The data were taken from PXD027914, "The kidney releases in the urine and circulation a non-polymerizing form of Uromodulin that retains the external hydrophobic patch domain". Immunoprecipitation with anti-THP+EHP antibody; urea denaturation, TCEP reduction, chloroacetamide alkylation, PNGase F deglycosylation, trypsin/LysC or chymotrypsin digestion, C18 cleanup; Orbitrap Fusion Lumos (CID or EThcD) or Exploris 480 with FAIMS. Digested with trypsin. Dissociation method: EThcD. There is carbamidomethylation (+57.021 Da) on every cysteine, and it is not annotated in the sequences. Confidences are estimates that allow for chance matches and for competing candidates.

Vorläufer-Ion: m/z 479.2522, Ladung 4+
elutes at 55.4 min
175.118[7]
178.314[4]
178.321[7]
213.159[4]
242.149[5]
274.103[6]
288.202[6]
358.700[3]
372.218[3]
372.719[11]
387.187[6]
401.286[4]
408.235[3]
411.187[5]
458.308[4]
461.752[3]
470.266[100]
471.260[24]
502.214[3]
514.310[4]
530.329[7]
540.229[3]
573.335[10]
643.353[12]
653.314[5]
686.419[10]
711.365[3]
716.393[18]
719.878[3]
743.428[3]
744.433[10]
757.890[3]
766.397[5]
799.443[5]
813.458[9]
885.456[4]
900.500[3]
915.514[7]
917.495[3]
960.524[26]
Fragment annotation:
175.118  y1 +R
288.202  y2 +L
885.456  b8
757.890  c13++
ID: RKAEDDAVQVFTHELR
ID confidence: strong
Modifications: none; Error: +2.2 ppm; Backbone bonds with an ion: 4 of 15; Residues whose order the peaks leave open: R1-V8, Q9-H13